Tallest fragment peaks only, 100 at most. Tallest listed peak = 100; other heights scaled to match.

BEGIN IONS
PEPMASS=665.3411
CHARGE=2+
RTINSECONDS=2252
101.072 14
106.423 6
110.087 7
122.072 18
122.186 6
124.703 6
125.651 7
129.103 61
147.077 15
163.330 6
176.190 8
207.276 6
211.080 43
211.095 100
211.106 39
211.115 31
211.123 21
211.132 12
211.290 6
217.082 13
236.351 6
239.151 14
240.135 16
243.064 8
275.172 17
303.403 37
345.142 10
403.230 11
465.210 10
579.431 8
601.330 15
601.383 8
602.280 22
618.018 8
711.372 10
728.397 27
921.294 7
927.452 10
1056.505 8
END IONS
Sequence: TDQKEPEVQKQ (prob. 99%)
Modified residues: none
Molecular formula: C55H92N16O22
Calculated mass: 1328.6572 Da
Error: +7.8 ppm
Intensity explained: 22%
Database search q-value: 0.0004
Taxon: Drosophila melanogaster
Residues the ladder does not order: T1-D2, K4-E5, P6-V8
Labelled peaks:
m/z 147.077: y1 +Q
m/z 275.172: y2 +K
m/z 403.230: y3 +Q
m/z 728.397: y6 +PEV
m/z 217.082: b2 +TD
m/z 345.142: b3 +Q
m/z 602.280: b5 +KE
m/z 927.452: b8 +PEV
m/z 711.372: y6-NH3
m/z 101.072: imm(Q)

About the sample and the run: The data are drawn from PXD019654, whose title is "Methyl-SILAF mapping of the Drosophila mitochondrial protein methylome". Taxonomy: Drosophila melanogaster. Peptides were produced with trypsin as the protease. Precursors were fragmented using HCD.